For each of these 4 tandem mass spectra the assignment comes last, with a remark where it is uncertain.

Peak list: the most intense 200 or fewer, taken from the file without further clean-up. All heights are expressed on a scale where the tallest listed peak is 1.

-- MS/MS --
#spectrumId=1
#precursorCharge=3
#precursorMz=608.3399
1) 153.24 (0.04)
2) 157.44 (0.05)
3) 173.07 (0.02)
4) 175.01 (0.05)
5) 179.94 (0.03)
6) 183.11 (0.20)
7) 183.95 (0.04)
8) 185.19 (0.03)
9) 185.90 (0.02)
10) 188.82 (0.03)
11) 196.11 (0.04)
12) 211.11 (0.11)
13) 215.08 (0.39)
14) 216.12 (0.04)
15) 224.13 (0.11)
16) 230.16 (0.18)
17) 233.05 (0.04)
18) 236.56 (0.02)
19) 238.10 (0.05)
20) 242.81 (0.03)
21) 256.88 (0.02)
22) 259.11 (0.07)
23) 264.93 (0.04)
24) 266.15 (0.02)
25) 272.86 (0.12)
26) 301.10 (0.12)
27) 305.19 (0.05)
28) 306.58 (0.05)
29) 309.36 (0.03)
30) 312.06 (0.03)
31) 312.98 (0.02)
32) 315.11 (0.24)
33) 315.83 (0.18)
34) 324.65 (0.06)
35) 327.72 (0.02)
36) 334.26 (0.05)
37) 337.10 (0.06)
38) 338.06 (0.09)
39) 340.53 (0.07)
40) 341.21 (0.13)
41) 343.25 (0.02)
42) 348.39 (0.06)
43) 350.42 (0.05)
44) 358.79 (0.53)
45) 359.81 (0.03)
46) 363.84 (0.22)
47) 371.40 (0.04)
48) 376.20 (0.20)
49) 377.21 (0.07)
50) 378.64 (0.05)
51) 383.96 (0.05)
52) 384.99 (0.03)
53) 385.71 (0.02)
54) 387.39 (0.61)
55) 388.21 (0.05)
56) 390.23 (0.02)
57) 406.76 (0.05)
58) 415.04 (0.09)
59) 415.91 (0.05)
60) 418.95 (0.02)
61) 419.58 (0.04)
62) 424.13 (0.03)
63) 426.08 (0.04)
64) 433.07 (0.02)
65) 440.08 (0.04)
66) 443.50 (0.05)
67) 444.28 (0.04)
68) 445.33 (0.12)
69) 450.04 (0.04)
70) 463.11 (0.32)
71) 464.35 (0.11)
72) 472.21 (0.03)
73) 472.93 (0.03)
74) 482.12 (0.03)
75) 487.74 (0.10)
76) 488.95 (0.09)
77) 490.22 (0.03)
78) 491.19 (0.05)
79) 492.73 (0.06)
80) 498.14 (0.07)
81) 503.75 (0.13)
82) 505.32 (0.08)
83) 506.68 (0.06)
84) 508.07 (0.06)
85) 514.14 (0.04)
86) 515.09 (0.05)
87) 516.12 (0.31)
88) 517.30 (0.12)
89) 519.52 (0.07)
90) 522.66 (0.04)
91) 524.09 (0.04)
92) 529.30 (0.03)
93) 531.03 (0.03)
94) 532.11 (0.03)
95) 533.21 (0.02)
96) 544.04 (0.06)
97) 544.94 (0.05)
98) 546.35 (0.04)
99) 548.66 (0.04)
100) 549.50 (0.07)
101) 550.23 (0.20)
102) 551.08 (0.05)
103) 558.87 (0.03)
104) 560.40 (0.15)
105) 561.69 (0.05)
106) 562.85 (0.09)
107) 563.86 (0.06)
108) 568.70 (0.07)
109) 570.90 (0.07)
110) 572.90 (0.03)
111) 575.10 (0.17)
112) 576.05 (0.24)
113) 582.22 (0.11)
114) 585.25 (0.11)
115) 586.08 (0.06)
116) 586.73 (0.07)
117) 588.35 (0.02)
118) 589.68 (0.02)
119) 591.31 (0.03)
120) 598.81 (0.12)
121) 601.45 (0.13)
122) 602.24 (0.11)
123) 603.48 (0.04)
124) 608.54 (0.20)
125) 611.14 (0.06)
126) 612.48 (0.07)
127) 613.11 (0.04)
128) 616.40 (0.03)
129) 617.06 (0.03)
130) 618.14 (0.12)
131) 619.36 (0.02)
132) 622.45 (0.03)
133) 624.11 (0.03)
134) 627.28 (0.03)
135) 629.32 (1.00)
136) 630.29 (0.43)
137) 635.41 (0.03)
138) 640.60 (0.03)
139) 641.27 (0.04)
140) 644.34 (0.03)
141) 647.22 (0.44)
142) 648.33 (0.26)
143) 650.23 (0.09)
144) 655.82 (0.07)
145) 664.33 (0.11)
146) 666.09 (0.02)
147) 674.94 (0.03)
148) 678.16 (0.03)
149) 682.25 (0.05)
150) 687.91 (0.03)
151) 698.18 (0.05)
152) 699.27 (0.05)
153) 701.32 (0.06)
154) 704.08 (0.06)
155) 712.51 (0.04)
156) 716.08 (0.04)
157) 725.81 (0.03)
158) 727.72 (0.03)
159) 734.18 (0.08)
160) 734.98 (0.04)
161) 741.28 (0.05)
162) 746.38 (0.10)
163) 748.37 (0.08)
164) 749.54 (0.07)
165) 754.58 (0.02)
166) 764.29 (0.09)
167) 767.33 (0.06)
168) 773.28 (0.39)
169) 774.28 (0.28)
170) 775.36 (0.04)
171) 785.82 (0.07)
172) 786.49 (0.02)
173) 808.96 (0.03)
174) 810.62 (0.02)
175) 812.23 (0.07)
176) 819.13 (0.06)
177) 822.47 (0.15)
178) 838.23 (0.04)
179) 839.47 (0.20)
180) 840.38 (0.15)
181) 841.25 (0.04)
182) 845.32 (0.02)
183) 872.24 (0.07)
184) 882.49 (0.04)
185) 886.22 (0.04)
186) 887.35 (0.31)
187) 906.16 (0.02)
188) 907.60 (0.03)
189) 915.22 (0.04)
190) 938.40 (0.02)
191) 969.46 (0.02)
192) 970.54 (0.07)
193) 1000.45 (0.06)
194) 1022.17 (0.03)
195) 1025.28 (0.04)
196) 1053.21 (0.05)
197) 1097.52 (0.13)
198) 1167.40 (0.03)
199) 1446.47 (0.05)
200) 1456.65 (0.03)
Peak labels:
  376.20 y1 +K[TMT6plex]
  463.11 y2 +S
  550.23 y3 +S
  647.22 y4 +P
  1097.52 y8
  301.10 b1 +[TMT6plex]-A
  415.04 b2 +N
  516.12 b3 +T
  629.32 b4 +I
  363.84 b5²⁺ +P
  839.47 b6 +I
  358.79 y5-H3PO4²⁺
  387.39 y6-H3PO4²⁺
  315.11 b4²⁺ or y4-H2O²⁺
  377.21 y1 iso1
  517.30 b3 iso1
  551.08 y3 iso1
  630.29 b4 iso1
Top hit: [TMT6plex]-ANTIPIIGS[Phospho]PSSK[TMT6plex]
Posterior probability: 0.99
Runners-up: -
Formula: C72[13C]8H138N17[15N]2O26P; Bond coverage: 10 of 12; From protein: Protein FAM13A (FAM13A, O94988)

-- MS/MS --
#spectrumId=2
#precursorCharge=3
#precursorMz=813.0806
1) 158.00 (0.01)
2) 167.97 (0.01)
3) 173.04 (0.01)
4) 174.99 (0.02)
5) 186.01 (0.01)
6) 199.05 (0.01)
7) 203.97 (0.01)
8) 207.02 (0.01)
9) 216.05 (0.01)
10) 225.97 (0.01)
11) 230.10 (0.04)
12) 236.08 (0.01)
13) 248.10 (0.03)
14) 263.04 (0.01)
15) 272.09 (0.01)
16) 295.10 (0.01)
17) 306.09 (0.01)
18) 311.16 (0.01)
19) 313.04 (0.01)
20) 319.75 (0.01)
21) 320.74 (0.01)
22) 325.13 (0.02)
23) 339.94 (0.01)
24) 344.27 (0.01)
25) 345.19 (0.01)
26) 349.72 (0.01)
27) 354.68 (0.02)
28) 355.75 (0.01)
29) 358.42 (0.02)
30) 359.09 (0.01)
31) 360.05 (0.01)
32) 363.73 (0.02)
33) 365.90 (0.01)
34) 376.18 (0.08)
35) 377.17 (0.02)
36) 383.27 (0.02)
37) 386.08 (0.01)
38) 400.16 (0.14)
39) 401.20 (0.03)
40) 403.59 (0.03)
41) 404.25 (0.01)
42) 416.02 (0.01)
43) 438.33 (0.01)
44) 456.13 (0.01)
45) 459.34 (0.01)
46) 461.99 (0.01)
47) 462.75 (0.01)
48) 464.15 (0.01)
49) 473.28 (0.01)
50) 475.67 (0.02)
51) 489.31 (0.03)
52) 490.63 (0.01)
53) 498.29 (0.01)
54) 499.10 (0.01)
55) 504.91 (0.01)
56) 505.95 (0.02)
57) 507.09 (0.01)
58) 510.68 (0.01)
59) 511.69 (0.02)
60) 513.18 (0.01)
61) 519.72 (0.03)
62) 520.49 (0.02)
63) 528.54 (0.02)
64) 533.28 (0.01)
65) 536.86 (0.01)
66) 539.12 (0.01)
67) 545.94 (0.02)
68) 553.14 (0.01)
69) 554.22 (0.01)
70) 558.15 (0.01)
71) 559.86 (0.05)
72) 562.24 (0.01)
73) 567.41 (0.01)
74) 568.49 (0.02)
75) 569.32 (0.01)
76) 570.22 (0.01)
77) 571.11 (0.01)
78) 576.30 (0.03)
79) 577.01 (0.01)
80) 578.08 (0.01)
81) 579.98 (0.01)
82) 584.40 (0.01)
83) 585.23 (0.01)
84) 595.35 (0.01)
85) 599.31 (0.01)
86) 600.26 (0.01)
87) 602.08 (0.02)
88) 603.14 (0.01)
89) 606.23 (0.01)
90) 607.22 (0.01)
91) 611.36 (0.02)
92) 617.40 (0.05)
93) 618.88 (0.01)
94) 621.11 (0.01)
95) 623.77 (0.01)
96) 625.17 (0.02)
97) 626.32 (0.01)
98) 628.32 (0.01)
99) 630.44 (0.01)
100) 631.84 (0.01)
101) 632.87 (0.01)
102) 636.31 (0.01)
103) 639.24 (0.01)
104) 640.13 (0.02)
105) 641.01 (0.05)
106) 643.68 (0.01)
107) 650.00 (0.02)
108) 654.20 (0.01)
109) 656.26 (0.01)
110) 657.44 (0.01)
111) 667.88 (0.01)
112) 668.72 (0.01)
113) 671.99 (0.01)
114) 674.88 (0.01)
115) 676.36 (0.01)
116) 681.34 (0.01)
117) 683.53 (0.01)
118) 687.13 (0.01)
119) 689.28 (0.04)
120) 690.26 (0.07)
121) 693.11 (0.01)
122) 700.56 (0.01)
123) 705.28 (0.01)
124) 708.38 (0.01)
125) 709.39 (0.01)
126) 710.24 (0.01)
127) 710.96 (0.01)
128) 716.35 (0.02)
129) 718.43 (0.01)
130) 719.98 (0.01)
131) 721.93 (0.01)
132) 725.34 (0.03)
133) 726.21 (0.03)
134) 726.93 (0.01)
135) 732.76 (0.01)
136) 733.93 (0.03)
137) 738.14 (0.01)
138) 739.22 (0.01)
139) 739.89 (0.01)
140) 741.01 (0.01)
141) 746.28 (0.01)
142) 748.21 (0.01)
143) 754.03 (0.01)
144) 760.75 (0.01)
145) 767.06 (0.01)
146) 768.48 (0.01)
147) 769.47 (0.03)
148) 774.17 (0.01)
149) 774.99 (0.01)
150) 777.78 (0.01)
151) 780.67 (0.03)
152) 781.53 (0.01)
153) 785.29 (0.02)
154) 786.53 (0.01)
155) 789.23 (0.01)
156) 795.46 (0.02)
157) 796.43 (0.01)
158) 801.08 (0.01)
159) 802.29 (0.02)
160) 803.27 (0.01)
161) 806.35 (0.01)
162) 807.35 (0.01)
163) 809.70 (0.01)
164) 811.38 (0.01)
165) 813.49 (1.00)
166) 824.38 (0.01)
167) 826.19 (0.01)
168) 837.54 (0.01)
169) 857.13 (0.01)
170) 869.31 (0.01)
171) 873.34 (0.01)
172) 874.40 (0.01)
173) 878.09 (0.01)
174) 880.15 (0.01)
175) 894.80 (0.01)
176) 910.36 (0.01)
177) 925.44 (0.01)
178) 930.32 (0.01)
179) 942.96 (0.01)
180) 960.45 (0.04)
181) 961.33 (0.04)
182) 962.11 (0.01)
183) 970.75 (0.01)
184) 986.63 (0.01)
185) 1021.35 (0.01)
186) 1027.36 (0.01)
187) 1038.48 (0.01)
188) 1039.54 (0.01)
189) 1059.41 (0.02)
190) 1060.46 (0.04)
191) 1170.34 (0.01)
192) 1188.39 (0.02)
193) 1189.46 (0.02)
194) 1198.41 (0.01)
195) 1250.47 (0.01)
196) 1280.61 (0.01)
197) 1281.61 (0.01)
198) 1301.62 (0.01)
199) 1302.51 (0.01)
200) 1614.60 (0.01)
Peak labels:
  174.99 y1 +R
  400.16 y3 +PQ
  602.08 y5 +SD
  689.28 y6 +S
  802.29 y7 +L
  873.34 y8 +A
  960.45 y9 +S
  1059.41 y10 +V
  1188.39 y11 +E
  1301.62 y12 +I
  386.08 b1 +[TMT6plex]-R
  824.38 b5
  739.22 b11²⁺
  785.29 y7-NH3
  363.73 b5-H3PO4²⁺
  1038.48 b8-H3PO4
  519.72 b8-H3PO4²⁺
  559.86 b8-H2O²⁺
  576.30 b9-H3PO4²⁺
  641.01 b10-H3PO4²⁺
  733.93 b12-H3PO4²⁺
  769.47 b13-H3PO4²⁺
  826.19 b14-H3PO4²⁺
  970.75 b17-H3PO4²⁺
  780.67 precursor-H3PO4³⁺
  401.20 y3 iso1
  603.14 y5 iso1
  803.27 y7 iso1
  874.40 y8 iso1
Top hit: [TMT6plex]-RLSAS[Phospho]PSQIEVSALSSDPQR
Posterior probability: 0.95
Runners-up: -
Formula: C96[13C]4H171N29[15N]O38P; Bond coverage: 12 of 19; From protein: Solute carrier organic anion transporter family member 4C1 (SLCO4C1, Q6ZQN7)

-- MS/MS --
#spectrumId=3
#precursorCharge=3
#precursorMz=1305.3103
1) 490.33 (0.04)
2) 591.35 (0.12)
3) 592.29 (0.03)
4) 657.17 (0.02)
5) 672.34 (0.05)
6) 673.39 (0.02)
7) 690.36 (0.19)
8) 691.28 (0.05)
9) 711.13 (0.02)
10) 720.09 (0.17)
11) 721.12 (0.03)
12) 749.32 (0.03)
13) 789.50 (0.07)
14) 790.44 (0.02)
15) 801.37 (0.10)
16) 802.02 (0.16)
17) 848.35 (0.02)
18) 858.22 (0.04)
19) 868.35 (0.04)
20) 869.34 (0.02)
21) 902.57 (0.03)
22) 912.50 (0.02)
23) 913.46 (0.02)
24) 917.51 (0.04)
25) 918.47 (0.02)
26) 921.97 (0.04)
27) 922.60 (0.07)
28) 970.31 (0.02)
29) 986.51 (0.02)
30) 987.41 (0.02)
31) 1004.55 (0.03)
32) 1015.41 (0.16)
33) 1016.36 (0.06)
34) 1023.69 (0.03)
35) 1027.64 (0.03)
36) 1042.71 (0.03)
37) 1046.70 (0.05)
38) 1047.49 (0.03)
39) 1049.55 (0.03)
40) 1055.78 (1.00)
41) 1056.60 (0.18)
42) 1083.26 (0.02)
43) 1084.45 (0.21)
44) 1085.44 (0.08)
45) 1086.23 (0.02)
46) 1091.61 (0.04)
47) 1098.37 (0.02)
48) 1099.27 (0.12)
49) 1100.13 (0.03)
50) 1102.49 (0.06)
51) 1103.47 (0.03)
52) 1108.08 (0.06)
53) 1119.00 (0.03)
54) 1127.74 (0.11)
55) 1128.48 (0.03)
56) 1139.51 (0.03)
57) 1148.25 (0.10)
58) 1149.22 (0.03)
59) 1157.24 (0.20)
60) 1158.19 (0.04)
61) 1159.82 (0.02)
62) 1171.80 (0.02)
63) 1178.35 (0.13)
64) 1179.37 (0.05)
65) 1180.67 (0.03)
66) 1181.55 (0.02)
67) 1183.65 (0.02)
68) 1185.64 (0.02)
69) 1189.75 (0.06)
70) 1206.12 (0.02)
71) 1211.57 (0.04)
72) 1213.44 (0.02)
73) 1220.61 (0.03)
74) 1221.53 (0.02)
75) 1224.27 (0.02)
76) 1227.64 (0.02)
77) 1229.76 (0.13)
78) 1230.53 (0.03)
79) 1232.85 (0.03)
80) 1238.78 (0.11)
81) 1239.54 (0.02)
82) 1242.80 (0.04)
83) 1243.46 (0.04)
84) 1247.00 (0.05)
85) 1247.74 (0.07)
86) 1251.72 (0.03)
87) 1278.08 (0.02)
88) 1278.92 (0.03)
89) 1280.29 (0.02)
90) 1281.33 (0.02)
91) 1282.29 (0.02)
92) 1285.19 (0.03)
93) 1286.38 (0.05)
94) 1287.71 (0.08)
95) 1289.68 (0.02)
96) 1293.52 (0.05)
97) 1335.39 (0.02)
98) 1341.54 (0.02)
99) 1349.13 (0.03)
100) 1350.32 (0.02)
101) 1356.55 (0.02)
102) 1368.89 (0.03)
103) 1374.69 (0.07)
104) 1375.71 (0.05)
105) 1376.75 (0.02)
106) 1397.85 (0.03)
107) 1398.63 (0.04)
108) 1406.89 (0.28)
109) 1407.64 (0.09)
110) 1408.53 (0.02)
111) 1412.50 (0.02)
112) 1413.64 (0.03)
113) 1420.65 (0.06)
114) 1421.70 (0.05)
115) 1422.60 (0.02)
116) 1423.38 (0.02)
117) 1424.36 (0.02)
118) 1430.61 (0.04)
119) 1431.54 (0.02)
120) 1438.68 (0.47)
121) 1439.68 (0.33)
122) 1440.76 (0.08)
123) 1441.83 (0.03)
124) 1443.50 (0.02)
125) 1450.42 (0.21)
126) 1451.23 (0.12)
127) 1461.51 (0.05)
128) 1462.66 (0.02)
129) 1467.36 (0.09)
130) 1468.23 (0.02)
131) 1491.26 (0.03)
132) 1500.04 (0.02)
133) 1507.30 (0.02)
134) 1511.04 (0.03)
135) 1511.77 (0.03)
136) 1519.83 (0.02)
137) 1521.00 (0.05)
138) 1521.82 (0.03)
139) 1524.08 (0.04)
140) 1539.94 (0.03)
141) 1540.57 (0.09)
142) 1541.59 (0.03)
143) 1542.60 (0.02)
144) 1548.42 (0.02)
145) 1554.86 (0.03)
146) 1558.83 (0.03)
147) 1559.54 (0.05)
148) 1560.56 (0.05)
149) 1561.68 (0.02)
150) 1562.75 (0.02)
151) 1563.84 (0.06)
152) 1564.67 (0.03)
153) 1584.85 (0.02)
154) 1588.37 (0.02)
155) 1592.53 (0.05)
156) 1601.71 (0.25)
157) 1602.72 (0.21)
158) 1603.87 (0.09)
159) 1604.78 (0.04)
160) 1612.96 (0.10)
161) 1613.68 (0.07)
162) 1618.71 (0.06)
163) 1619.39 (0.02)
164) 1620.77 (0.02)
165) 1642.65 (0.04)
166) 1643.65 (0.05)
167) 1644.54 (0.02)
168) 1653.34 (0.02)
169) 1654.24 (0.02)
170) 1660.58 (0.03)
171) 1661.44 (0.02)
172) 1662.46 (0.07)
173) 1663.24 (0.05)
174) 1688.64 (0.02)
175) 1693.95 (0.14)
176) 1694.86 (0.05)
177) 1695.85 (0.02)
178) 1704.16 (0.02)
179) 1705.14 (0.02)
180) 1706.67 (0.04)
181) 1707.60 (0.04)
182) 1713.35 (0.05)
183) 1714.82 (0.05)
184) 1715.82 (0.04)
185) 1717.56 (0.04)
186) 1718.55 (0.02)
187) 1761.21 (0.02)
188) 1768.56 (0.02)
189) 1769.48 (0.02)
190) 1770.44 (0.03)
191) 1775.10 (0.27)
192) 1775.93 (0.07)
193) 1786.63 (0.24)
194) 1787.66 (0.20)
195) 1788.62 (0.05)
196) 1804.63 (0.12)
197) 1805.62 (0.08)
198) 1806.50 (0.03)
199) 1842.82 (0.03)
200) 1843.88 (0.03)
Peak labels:
  490.33 y2 +NK[TMT6plex]
  591.35 y3 +T
  690.36 y4 +V
  789.50 y5 +V
  1049.55 y7 +M[Oxidation]L
  1438.68 y10 +PYE
  720.09 y10²⁺
  1601.71 y11 +Y
  801.37 y11²⁺
  1714.82 y12 +I
  1842.82 y13 +Q
  1055.78 y16²⁺ +PGL
  1099.27 y17²⁺ +S
  1127.74 y18²⁺ +G
  1178.35 y19²⁺ +T
  1406.89 y24²⁺
  1450.42 y25²⁺ +S
  868.35 b5
  1015.41 b6 +F
  1102.49 b7 +S
  1430.61 b11
  1559.54 b12 +E
  1660.58 b13 +T
  1804.63 b15 +GS
  1157.24 b20²⁺
  1238.78 b21²⁺ +Y
  1420.65 y10-H2O
  1084.45 b7-H2O
  1412.50 b11-H2O
  1642.65 b13-H2O
  1643.65 b13-NH3
  1148.25 b20-H2O²⁺
  1229.76 b21-H2O²⁺
  1612.96 b27²⁺ or b28-H3PO4²⁺
  1786.63 y30²⁺ or b15-H2O
  592.29 y3 iso1
  691.28 y4 iso1
  790.44 y5 iso1
  869.34 b5 iso1
  1016.36 b6 iso1
  1103.47 b7 iso1
  1431.54 b11 iso1
  1439.68 y10 iso1
  1560.56 b12 iso1
  1602.72 y11 iso1
  1644.54 b13-NH3 iso1
  1661.44 b13 iso1
  1715.82 y12 iso1
  1805.62 b15 iso1
  1843.88 y13 iso1
Top hit: [TMT6plex]-LQS[Phospho]TEFSPSGSETGSPGLQIYPYEM[Oxidation]LVVTNK[TMT6plex]
Posterior probability: 0.70
Runners-up: [TMT6plex]-LQST[Phospho]EFSPSGSETGSPGLQIYPYEM[Oxidation]LVVTNK[TMT6plex] (confidence 0.25)

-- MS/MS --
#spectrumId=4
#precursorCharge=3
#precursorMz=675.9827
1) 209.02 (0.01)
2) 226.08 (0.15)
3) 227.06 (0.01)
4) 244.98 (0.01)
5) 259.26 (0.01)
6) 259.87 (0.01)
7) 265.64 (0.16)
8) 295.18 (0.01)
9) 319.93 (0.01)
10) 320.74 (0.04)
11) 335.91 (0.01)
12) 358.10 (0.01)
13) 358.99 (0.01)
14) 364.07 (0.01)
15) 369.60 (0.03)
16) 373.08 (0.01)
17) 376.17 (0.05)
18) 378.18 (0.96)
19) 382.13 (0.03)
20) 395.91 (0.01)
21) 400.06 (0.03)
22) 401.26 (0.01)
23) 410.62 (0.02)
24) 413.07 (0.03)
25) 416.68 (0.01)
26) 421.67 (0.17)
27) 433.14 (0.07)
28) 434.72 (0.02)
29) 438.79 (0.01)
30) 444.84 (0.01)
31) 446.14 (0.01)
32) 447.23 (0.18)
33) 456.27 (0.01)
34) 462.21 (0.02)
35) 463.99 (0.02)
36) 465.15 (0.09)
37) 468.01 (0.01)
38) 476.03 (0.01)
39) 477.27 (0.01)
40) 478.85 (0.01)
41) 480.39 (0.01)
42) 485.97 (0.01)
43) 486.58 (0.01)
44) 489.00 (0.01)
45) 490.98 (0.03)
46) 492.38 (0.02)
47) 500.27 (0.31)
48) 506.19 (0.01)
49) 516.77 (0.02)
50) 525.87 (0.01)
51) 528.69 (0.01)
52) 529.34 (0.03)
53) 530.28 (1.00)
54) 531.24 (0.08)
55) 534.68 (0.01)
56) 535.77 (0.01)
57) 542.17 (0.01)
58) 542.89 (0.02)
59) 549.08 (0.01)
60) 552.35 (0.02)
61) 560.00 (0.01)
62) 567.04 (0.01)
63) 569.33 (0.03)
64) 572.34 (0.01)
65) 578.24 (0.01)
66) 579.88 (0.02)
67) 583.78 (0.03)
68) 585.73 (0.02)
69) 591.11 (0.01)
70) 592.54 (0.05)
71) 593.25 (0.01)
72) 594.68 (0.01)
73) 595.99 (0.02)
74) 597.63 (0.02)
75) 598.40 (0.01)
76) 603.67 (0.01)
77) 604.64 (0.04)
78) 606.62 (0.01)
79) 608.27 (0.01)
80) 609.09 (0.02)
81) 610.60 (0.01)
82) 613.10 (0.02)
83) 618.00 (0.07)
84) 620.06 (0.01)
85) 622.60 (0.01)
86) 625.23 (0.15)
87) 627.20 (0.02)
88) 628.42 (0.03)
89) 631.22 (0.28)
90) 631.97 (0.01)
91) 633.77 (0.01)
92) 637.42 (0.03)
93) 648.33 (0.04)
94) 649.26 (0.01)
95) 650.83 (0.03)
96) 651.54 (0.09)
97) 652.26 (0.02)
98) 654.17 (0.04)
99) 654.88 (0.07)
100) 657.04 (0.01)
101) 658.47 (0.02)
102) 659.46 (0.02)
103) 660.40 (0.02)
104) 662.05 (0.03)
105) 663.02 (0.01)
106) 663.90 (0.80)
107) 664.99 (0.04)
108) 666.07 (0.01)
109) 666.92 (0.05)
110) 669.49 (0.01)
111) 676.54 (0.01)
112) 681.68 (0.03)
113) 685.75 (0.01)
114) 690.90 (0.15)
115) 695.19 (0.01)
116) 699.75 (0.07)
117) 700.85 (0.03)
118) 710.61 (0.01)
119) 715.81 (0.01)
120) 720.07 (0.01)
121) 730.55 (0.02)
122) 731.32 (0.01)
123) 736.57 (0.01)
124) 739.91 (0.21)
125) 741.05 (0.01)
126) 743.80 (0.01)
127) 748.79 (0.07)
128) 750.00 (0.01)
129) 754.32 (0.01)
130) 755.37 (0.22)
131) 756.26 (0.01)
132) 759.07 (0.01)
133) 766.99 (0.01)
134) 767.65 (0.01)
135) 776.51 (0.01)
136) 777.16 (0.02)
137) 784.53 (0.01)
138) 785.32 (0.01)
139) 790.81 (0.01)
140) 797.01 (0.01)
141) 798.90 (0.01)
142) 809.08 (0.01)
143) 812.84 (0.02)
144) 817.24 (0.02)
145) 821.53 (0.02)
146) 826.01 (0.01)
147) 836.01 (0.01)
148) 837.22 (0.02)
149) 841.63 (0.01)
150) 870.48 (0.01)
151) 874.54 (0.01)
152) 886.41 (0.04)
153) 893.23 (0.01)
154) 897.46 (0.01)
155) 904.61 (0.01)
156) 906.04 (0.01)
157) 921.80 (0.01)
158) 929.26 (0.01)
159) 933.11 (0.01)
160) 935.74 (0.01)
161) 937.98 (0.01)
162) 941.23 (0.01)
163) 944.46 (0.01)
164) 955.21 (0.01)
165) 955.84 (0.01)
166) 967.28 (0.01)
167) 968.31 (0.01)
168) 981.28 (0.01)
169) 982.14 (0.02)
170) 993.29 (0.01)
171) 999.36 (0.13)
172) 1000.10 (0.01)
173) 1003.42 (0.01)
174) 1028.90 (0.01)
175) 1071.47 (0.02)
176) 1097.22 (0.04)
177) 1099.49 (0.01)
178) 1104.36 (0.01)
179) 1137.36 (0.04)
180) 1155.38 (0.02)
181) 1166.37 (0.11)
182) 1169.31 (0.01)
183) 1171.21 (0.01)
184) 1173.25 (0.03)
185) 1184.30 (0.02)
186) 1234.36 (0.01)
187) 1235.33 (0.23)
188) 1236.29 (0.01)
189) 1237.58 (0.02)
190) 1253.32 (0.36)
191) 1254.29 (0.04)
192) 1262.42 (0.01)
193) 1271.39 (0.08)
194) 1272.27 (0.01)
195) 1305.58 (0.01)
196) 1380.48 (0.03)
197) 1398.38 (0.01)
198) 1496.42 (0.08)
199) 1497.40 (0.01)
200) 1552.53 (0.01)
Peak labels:
  376.17 y1 +K[TMT6plex]
  433.14 y2 +G
  530.28 y3 +P
  265.64 y3²⁺
  755.37 y5 +PQ
  378.18 y5²⁺
  421.67 y6²⁺ +S
  465.15 y7²⁺ +S
  1097.22 b7
  1184.30 b8 +S
  1271.39 b9 +S
  1496.42 b11 +PQ
  886.41 b6-H3PO4
  999.36 b7-H3PO4
  500.27 b7-H3PO4²⁺
  1166.37 b8-H2O
  583.78 b8-H2O²⁺
  1253.32 b9-H2O
  627.20 b9-H2O²⁺
  699.75 b11-H3PO4²⁺
  739.91 b11-H2O²⁺
  531.24 y3 iso1
  756.26 y5 iso1
  1254.29 b9-H2O iso1
  1272.27 b9 iso1
  1497.40 b11 iso1
Top hit: [TMT6plex]-AM[Oxidation]S[Phospho]TTS[Phospho]ISSPQPGK[TMT6plex]
Posterior probability: 0.45
Runners-up: [TMT6plex]-AM[Oxidation]S[Phospho]TT[Phospho]SISSPQPGK[TMT6plex] (confidence 0.20); [TMT6plex]-AM[Oxidation]ST[Phospho]TS[Phospho]ISSPQPGK[TMT6plex] (confidence 0.15); [TMT6plex]-AM[Oxidation]ST[Phospho]T[Phospho]SISSPQPGK[TMT6plex] (confidence 0.05); anything else (confidence 0.15)
From protein: Drebrin-like protein (DBNL, Q9UJU6)

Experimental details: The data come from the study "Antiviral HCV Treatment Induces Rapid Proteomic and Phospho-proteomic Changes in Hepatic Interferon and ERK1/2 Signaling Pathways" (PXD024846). The sample is from Homo sapiens. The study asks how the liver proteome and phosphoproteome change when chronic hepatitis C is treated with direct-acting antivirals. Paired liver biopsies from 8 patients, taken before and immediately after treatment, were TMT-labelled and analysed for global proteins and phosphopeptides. Instrument: Orbitrap Fusion. Fragment tolerance: 0.5 m/z.